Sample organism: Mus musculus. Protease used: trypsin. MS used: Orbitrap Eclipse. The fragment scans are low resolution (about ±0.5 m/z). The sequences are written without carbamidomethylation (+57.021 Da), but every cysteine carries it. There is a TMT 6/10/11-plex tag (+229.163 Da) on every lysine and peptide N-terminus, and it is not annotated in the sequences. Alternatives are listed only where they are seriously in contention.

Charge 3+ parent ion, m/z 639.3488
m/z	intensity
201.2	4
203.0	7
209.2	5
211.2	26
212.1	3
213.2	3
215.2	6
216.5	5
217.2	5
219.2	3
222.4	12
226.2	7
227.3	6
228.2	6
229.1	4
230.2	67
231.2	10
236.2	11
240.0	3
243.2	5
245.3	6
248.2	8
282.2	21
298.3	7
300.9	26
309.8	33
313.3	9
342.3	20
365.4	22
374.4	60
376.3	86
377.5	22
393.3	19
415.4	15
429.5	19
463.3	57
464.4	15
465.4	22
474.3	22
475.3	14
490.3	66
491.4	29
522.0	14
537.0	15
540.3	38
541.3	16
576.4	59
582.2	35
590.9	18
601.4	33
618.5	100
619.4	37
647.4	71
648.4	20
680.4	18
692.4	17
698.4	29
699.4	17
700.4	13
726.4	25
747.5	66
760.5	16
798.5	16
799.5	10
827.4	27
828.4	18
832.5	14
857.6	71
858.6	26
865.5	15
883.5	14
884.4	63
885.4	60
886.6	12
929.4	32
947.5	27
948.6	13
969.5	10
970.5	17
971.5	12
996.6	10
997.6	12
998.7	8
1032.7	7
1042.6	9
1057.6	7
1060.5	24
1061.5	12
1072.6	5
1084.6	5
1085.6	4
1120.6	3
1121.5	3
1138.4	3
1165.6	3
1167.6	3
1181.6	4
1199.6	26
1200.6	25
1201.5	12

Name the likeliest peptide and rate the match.
YFWTGLSDVQNK (prob. 99%)

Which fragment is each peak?
376.3 [y1], 490.3 [y2], 618.5 [y3], 309.8 [y3++], 832.5 [y5], 1032.7 [y7], 393.3 [b1], 540.3 [b2], 726.4 [b3], 827.4 [b4], 884.4 [b5], 997.6 [b6], 1084.6 [b7], 1199.6 [b8], 601.4 [y3-NH3], 1072.6 [y8-NH3], 1181.6 [b8-H2O], 698.4 [a3], 377.5 [y1 13C], 491.4 [y2 13C], 541.3 [b2 13C], 619.4 [y3 13C], 828.4 [b4 13C], 998.7 [b6 13C], 1200.6 [b8 13C]

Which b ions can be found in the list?
b1, b2, b3, b4, b5, b6, b7 and b8.

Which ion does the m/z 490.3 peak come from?
m/z 490.3 represents y2, namely the last 2 residues (NK), charge 1+.

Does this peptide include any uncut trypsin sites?
Missed cleavages: none.

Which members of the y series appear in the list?
y1, y2, y3, y5 and y7.